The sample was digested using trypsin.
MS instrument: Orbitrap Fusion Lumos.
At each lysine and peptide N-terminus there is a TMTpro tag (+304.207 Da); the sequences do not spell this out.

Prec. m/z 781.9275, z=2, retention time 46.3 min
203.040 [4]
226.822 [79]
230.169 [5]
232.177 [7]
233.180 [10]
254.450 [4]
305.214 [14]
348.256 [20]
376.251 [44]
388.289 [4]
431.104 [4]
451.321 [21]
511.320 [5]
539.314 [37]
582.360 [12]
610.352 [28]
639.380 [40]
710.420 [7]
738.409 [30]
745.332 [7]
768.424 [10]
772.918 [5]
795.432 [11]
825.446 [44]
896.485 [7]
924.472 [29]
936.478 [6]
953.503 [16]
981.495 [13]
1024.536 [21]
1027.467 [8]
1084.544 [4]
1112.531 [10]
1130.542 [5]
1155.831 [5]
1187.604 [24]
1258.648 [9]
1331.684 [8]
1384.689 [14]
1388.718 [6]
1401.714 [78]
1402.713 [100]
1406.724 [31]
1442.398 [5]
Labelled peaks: y1 +K = 451.321, y2 +M = 582.360, y3 +G = 639.380, y4 +E = 768.424, y5 +G = 825.446, y6 +Q = 953.503, y7 +A = 1024.536, y8 +Y = 1187.604, b1 +A = 376.251, b2 +Y = 539.314, b3 +A = 610.352, b4 +Q = 738.409, b5 +G = 795.432, b6 +E = 924.472, b7 +G = 981.495, b8 +M = 1112.531, y6-NH3 = 936.478, a1 = 348.256, a2 = 511.320, a4 = 710.420, a6 = 896.485, a8 = 1084.544, precursor-H2O++ = 772.918, whole tag = 305.214
Possible identities:
1) AYAQGEGMK: 99%
PTMs: only the fixed ones | Formula: C56[13C]14H113N13[15N]4O20S | Error: -1.0 ppm | Intensity explained: 54% | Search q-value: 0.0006 | Peptide ends: one end was not made by the enzyme | Order taken from the database: none